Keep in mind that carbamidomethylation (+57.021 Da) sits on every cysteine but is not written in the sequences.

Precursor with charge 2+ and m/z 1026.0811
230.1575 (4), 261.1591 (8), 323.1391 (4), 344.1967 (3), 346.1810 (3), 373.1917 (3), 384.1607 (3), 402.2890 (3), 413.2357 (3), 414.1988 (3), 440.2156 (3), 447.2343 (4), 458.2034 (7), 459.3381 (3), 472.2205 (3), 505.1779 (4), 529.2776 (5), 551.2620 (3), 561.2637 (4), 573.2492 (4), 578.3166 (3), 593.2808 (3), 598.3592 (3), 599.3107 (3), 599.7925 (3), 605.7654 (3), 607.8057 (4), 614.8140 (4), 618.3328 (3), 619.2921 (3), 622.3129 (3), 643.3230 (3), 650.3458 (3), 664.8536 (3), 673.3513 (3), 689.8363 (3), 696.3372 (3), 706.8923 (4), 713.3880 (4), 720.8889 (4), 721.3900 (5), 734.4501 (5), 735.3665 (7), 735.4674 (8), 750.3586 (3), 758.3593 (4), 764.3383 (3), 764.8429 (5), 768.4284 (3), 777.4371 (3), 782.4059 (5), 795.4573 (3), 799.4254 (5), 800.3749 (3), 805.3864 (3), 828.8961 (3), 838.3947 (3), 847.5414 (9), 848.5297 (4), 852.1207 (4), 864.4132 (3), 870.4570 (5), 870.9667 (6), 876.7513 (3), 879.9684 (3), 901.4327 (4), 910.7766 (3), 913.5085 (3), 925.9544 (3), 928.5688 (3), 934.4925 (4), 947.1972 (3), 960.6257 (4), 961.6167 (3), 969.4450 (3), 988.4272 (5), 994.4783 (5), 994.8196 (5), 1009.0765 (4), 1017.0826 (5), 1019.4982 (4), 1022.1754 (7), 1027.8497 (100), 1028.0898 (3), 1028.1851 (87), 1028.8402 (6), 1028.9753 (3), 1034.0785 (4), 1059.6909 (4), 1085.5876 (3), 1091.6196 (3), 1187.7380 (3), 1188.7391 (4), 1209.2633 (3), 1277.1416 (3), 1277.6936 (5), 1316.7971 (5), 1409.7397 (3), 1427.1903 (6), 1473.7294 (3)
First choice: VFSSASGVEQVLLGLYIIR, high, 90%
PTMs: none
Precursor mass error: +0.7 ppm
Explained intensity: 9%
Protein match: U6 snRNA-associated Sm-like protein LSm8 (LSM8, A0A813RZY7)
Protein positions: 108-126
Assignments: y(6) (734.4501), y(7) (847.5414), y(8) (960.6257), y(9) (1059.6909), y(10) (1187.7380), y(11) (1316.7971), b(8) (735.3665), b(9) (864.4132), b(6)-18 (561.2637), precursor-18^2 (1017.0826), y(10) iso1 (1188.7391)

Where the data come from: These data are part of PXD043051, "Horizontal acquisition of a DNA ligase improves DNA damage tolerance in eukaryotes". The specimen is from Adineta vaga. Recorded for this sample: material: whole animal soluble protein extract. Enzyme: trypsin. Acquisition instrument: timsTOF Pro.